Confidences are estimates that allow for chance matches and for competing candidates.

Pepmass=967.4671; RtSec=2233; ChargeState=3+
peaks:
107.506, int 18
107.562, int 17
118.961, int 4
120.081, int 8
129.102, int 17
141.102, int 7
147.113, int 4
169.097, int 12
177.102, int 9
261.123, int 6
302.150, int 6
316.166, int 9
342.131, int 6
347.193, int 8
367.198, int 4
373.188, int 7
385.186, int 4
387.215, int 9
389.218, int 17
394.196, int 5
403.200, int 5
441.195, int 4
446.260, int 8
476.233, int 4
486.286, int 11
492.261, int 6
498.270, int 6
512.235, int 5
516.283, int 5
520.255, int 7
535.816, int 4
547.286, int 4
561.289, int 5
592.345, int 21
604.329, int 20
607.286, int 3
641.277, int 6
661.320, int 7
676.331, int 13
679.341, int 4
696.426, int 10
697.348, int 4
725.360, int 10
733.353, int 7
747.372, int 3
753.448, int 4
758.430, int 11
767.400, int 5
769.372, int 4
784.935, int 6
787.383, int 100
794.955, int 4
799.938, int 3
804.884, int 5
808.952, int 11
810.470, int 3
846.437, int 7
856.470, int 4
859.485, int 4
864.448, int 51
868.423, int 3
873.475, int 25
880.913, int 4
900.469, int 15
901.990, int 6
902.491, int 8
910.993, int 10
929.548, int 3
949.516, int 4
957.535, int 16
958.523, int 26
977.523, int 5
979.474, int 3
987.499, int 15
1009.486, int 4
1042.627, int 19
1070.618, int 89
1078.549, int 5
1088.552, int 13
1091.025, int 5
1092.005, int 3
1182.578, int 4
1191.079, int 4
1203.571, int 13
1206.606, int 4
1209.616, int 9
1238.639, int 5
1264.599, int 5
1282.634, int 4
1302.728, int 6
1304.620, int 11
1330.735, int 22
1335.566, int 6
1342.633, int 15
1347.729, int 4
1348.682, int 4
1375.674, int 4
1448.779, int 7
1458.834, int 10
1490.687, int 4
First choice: GFPAFSIYGKDVQDATDTSIPEDVAEK
Certainty: 99%
Molecular formula: C129H194N30O46
Calculated monoisotopic mass: 2899.3763 Da
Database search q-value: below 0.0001
Protein match: L-fucose isomerase (fucI, B2UN39)
Organism: Akkermansia muciniphila
Neutral mass: 2899.379 Da
Peak identities:
120.081 immonium F
129.102 y1-H2O
147.113 y1
177.102 a2
302.150 b3
316.166 int. FPA
342.131 int. PED
347.193 y3
373.188 b4
385.186 y7-H2O++
394.196 y7++
403.200 int. PAFS
441.195 int. PEDV
446.260 y4
492.261 a5
512.235 int. PEDVA
516.283 int. PAFSI
520.255 b5
561.289 y5
607.286 b6
641.277 int. PEDVAE
679.341 int. PAFSIY
697.348 b13-NH3++
769.372 y7-H2O
787.383 y7
900.469 y8
987.499 y9
1009.486 y19++
1088.552 y10
1091.025 y20++
1191.079 y22++
1203.571 y11
1264.599 y23++
1282.634 b12
1304.620 y12
1375.674 y13
1490.687 y14
Likely also present: MVRVPIGGFLPYKGTEGL (2+, m/z 967.54): b3 387.215, y5 476.233, b4 486.286, y6 604.329, b6 696.426, b7 753.448, b8 810.470, y8 864.448, b9 957.535, b10 1070.618, y12 1238.639, b12 1330.735, y14 1448.779, b13 1458.834

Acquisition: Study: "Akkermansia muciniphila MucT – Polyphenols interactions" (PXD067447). Sample: Akkermansia muciniphila ATCC BAA-835. Cell pellets lysed by sonication in Tris buffer, proteins reduced, alkylated and trypsin digested; peptides analysed by nanoLC-MS/MS on an nLC1000 with an Orbitrap Exploris 480. Recorded for this sample: strain: MucT (ATCC BAA-835); material: cells; medium: basal medium; treatment: vehicle control; time: 21 h. Cleavage enzyme: trypsin. Instrument and fragmentation method: Orbitrap Exploris 480, HCD.